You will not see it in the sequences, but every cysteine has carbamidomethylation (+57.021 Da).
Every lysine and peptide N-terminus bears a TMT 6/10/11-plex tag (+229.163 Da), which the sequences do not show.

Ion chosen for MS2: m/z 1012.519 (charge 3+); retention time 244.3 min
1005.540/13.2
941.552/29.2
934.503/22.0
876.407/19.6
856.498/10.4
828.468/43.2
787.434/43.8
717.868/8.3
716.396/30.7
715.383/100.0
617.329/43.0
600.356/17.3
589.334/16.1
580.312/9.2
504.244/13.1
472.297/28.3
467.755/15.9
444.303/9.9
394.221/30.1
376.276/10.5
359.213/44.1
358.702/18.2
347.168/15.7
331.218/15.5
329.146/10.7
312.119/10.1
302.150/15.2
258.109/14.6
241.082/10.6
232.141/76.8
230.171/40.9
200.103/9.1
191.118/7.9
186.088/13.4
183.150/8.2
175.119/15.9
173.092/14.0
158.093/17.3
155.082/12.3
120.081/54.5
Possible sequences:
  GCGIVAFATAQEAANAIATLGETELDGR, strong, 90%
PTMs: only the fixed ones
Calculated mass: 3034.5233 Da
Measured neutral mass: 3034.535 Da
Peaks accounted for:
m/z 120.08: imm. F
m/z 158.09: y1-NH3
m/z 175.12: y1
m/z 230.17: cleaved tag
m/z 232.14: y2
m/z 329.15: internal AQE
m/z 347.17: y3
m/z 504.24: b3
m/z 589.33: a4
m/z 617.33: b4
m/z 716.40: b5
m/z 787.43: b6
m/z 876.41: y8
m/z 934.50: b7
m/z 1005.54: b8

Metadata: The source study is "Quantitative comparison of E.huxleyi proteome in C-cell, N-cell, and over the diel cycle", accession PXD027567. Source species: Emiliania huxleyi. Digested with trypsin. Mass spectrometer Q Exactive HF, fragmentation HCD.